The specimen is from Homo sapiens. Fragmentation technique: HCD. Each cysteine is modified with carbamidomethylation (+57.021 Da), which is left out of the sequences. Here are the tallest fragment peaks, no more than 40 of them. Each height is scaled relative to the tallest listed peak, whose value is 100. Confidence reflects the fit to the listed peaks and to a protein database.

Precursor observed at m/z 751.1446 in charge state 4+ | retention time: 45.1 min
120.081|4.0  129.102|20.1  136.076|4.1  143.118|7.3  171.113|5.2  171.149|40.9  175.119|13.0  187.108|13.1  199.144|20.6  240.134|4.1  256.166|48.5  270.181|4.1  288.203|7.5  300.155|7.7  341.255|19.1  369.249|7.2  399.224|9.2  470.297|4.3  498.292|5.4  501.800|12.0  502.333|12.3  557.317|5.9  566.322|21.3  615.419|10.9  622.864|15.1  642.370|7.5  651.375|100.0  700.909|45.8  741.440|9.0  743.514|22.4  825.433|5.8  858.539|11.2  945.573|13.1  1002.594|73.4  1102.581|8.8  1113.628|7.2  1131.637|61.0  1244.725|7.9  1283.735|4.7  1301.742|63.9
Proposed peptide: WALQAADTCPEVKMVGLEGSDKLTILR, 0.90
Mods: only the fixed ones
Formula: C131H217N35O41S2
Precursor error: +2.7 ppm
Matched intensity: 72%
Protein's organism: Homo sapiens
Ion assignments: 175.119 -> y1 | 288.203 -> y2 | 502.333 -> y4 | 615.419 -> y5 | 743.514 -> y6 | 858.539 -> y7 | 945.573 -> y8 | 1002.594 -> y9 | 501.800 -> y9^2 | 1131.637 -> y10 | 566.322 -> y10^2 | 1244.725 -> y11 | 622.864 -> y11^2 | 1301.742 -> y12 | 651.375 -> y12^2 | 700.909 -> y13^2 | 1113.628 -> y10-H2O | 557.317 -> y10-H2O^2 | 1283.735 -> y12-H2O | 642.370 -> y12-H2O^2 | 143.118 -> GL-CO internal | 171.113 -> GL internal | 270.181 -> VGL internal | 300.155 -> GLE internal | 399.224 -> VGLE internal